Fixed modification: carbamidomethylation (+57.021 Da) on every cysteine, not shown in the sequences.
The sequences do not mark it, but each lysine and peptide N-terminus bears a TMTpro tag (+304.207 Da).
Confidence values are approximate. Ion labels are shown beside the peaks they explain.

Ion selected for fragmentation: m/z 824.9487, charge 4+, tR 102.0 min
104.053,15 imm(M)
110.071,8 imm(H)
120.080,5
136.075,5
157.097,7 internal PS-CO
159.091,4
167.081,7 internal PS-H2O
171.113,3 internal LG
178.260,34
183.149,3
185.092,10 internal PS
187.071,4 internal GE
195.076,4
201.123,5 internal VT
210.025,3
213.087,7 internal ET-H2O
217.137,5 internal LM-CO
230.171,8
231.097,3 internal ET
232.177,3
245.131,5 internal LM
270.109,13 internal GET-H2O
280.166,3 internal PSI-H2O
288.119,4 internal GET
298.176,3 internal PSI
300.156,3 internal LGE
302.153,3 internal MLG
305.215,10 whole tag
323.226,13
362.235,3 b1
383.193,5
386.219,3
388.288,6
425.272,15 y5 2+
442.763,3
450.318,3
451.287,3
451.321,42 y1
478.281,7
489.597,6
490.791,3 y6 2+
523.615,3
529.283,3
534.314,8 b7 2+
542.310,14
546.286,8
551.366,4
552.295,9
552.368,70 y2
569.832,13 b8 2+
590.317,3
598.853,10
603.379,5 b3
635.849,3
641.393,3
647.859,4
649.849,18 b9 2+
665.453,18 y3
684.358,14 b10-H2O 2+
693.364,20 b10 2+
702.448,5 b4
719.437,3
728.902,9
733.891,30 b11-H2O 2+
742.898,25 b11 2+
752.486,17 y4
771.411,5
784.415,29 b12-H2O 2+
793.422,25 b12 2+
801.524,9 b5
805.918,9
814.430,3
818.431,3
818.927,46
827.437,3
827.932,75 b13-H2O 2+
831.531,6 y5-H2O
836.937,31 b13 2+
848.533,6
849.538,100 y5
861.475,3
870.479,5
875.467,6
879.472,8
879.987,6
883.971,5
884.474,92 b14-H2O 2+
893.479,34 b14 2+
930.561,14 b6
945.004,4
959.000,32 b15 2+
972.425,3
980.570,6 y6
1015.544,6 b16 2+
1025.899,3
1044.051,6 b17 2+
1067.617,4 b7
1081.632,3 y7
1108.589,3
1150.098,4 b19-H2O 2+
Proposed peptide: GLQVVEHACSVTSLMLGETMPSITK 99%
Modifications: only the fixed ones; Molecular formula: C130[13C]14H244N32[15N]4O44S3; Precursor mass error: +5.5 ppm; Share of listed intensity explained: 74%; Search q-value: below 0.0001; Protein's organism: Mus musculus; Order taken from the database: L2-Q3

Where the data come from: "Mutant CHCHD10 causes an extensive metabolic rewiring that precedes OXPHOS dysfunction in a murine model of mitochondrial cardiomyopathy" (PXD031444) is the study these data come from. The material is from Mus musculus. Heart tissue was minced, homogenized and lysed in 9 M urea, 50 mM Tris pH 8 with phosphatase and protease inhibitors. LC-MS/MS was run on an Orbitrap Fusion Lumos. The proteins had been digested by trypsin. Acquired on Orbitrap Fusion Lumos with HCD.